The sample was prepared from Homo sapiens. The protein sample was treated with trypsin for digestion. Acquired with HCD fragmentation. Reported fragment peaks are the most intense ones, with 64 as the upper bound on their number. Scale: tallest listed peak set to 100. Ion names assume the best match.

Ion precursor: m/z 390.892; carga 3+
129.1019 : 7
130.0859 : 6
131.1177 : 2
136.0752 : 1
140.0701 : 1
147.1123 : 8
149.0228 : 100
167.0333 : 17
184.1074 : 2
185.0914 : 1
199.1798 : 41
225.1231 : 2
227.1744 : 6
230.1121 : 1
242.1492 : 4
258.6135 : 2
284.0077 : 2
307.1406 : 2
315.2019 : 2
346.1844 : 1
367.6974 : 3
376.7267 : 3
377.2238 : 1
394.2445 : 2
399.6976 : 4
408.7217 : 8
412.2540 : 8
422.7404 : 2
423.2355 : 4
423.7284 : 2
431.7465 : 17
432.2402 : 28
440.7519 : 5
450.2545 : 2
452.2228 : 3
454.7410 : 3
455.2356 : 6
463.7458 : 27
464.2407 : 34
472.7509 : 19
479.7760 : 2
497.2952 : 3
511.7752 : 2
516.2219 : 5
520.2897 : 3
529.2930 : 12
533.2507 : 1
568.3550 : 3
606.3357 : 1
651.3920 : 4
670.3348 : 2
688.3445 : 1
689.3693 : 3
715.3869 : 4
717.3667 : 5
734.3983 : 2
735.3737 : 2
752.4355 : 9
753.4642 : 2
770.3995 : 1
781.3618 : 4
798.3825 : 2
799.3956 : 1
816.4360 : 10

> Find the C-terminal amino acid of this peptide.
K (lysine).

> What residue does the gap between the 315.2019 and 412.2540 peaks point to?
Gap: 97.0521 | Match: proline (P) | Residue mass: 97.0528

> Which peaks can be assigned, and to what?
  129.1019 y1-18
  130.0859 y1-17
  147.1123 y1
  199.1798 a2
  227.1744 b2
  315.2019 y3
  394.2445 y4-18
  408.7217 y7^2+
  412.2540 y4
  440.7519 y8-64^2+
  463.7458 y8-18^2+
  464.2407 y8-17^2+
  472.7509 y8^2+
  497.2952 y9-64^2+
  520.2897 y9-18^2+
  529.2930 y9^2+
  533.2507 internal QTM[Oxidation]R
  568.3550 y5
  651.3920 y6-64
  715.3869 y6
  752.4355 y7-64
  816.4360 y7

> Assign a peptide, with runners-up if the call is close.
LIQTM[Oxidation]RPPAK
Assignment confidence: 99%

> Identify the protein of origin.
ATP-dependent RNA helicase DHX8 (DHX8, Q14562), residues 88 to 97.